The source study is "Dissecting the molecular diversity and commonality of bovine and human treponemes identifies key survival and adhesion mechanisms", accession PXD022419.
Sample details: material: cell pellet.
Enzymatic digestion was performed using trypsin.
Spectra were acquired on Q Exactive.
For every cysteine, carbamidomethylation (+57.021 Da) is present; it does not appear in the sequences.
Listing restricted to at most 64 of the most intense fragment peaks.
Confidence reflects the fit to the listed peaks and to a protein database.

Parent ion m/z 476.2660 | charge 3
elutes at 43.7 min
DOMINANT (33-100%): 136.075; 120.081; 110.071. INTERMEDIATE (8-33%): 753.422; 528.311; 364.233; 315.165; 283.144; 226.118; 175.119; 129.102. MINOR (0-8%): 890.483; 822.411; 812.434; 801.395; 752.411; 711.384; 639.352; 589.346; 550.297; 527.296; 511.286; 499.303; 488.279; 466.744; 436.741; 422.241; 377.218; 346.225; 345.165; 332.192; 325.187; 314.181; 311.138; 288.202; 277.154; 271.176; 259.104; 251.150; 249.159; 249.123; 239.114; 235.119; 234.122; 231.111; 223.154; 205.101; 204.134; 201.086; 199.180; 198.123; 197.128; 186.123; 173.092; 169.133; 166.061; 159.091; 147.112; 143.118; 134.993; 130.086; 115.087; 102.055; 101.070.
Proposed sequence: FYIIHPQPVQGK
Est. probability: 99%
Modifications: none | Elemental formula: C69H103N17O16 | Calculated mass: 1425.7769 Da | Bonds covered: 7 of 11 | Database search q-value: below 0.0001 | Stretches of unproven order: F1-Y2, P6-Q7, P8-V9
Fragment annotation:
- Imm-F, 120.081
- Imm-H, 110.071
- Imm-Y, 136.075
- y5, 528.311
- y7, 753.422
- a2, 283.144
- int(PQ), 226.118
- y1-H2O, 129.102
- y3-NH3, 315.165
- int(IIH), 364.233
- int(QPV), 325.187
- y8, 890.483
- y2, 204.134
- int(IH), 251.150
- y3, 332.192
- int(YI-CO), 249.159
- y1, 147.112
- y1-NH3, 130.086
- int(PV-CO), 169.133
- y3-H2O, 314.181
- b2, 311.138
- Imm-Q, 101.070
- int(PV), 197.128
- int(YI), 277.154
- int(IH-CO), 223.154
- int(PQPV), 422.241
- y7++, 377.218
- y5-NH3, 511.286
- int(PQPVQ), 550.297
- int(YIIH), 527.296
- int(PQ-CO), 198.123
- int(HP), 235.119
- y2-H2O, 186.123